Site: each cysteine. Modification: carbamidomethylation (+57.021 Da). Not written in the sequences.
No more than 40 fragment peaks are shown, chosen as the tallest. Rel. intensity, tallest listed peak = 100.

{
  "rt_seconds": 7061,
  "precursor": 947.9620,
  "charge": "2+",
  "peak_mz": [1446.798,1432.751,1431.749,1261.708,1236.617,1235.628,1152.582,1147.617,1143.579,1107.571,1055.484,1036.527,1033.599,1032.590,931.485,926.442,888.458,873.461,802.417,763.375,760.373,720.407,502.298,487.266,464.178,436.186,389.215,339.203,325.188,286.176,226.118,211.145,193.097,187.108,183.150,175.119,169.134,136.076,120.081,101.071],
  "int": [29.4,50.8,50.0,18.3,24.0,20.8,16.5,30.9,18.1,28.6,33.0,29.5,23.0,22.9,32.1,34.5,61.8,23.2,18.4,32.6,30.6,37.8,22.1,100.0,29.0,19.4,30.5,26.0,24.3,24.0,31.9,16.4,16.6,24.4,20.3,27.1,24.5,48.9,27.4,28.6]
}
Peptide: GYGDAPVQAYIAAMPGWK
Certainty: fairly high, 90%
Alternative assignments: none close
PTMs: none; Chemical formula: C88H127N21O24S; Stretches of unproven order: G1-A5, P6-V7, A12-M14, P15-K18
Peaks accounted for: Imm-Q (101.07); Imm-Y (136.08); a2 (193.10); internal PVQ (325.19); a5 (436.19); b5 (464.18); y4 (487.27); y7 (760.37); y8 (873.46); y9 (1036.53); y10 (1107.57); y11 (1235.63); y13 (1431.75); y13 isotope (1432.75)

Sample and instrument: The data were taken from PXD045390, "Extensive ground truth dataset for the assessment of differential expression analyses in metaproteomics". The proteins were cleaved with trypsin. Fragmentation was carried out by HCD, with Orbitrap Exploris 480 as the instrument.